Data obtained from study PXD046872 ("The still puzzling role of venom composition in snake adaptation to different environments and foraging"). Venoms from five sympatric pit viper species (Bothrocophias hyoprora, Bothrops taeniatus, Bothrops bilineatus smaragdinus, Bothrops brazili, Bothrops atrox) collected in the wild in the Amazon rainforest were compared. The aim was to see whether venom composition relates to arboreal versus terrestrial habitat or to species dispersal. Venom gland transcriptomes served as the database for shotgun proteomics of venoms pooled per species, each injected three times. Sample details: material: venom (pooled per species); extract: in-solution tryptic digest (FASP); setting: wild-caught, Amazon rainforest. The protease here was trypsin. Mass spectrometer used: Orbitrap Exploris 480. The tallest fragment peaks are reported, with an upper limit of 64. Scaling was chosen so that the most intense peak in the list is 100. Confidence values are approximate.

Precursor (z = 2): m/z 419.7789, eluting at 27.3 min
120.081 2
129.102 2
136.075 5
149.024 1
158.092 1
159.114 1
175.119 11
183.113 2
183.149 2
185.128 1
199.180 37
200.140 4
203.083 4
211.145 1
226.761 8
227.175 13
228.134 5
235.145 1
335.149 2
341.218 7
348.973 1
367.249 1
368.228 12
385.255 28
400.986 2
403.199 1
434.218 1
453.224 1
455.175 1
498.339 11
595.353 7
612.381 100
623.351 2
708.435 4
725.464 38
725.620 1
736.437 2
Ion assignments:
175.119,y1
385.255,y3
498.339,y4
612.381,y5
725.464,y6
227.175,b2
341.218,b3
158.092,y1-NH3
368.228,y3-NH3
595.353,y5-NH3
708.435,y6-NH3
199.180,a2
183.149,IP-CO internal
200.140,LN-CO internal
211.145,IP internal
228.134,LN internal
Possible peptides: {"ILNIPLR": "confident"}
Modifications: none | Formula: C39H71N11O9 | Precursor error: -0.4 ppm | Matched intensity: 87% | Bond coverage: 5 of 6 | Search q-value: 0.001